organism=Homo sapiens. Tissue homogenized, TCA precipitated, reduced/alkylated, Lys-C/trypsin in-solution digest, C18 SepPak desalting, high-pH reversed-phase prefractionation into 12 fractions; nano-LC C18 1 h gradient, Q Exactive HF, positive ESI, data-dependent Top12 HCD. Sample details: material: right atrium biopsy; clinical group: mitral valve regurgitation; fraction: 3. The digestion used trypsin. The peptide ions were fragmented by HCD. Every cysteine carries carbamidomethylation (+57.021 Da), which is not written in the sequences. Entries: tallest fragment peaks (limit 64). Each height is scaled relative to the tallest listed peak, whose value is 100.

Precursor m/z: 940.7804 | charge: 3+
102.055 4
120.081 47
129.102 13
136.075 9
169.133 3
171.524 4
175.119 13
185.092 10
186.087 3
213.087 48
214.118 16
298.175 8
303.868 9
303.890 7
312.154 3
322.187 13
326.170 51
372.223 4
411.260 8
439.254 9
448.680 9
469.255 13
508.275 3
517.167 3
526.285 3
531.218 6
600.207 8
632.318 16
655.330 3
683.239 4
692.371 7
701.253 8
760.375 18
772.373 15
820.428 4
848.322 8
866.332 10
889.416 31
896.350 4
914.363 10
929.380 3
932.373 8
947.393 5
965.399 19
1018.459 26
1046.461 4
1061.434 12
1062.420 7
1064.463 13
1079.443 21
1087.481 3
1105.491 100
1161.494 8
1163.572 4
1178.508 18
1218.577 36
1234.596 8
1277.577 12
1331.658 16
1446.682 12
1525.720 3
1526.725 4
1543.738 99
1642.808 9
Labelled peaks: 102.055: E immonium; 120.081: F immonium; 136.075: Y immonium; 175.119: y1; 185.092: internal-PD-CO; 213.087: internal-PD; 214.118: b2; 312.154: internal-VPD; 322.187: y2; 326.170: internal-PDL; 439.254: internal-PDLL; 469.255: y3; 517.167: internal-PDCGS; 526.285: internal-PDLLS; 632.318: y4; 655.330: internal-PDLLSE; 760.375: y5; 772.373: y12(2+); 889.416: y6; 914.363: b9-H2O; 932.373: b9; 1018.459: y7; 1061.434: b10-H2O; 1062.420: b10-NH3; 1079.443: b10; 1087.481: y8-H2O; 1105.491: y8; 1161.494: b11-NH3; 1178.508: b11; 1218.577: y9; 1277.577: b12; 1331.658: y10; 1446.682: y11; 1525.720: y12-H2O; 1526.725: y12-H2O M+1; 1543.738: y12; 1642.808: y13
Best match: VNPDCGSTTFVVPDLLSEQ(+0.98)QYFFR (prob. 0.98)
Formula: C127H186N30O41S; Precursor mass error: +2.9 ppm; Measured neutral mass: 2819.319 Da